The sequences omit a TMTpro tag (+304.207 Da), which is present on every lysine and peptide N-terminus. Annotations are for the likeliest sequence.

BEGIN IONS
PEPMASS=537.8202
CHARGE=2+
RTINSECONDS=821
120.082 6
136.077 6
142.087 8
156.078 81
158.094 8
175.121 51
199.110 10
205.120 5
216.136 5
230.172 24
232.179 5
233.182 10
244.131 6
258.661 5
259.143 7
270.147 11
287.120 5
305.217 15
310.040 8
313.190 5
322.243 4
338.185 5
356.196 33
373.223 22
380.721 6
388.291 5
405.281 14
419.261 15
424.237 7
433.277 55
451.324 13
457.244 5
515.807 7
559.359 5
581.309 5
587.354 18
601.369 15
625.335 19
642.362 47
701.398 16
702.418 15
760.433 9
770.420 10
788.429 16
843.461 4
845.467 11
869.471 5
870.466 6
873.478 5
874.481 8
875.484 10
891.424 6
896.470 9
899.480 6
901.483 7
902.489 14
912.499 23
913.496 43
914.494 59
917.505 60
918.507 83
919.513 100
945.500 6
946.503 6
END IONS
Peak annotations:
158.094 → y(1)-NH3
175.121 → y(1)
259.143 → y(2)-NH3
270.147 → internal PAT
305.217 → tag ion
356.196 → y(3)-NH3
373.223 → y(3)
405.281 → a(1)
433.277 → b(1)
457.244 → y(4)-NH3
601.369 → b(3)
625.335 → y(6)-NH3
642.362 → y(6)
702.418 → b(4)
Suggested sequence: QPATPTR (confidence 75%)
Observed mass: 1073.626 Da

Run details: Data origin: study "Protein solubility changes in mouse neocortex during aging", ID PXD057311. Species sampled: Mus musculus. Sample details: run type: fraction series; material: neocortex; fraction: basic pH fraction 42. The digest was prepared with trypsin. Recorded with HCD fragmentation (instrument: Orbitrap Exploris 480).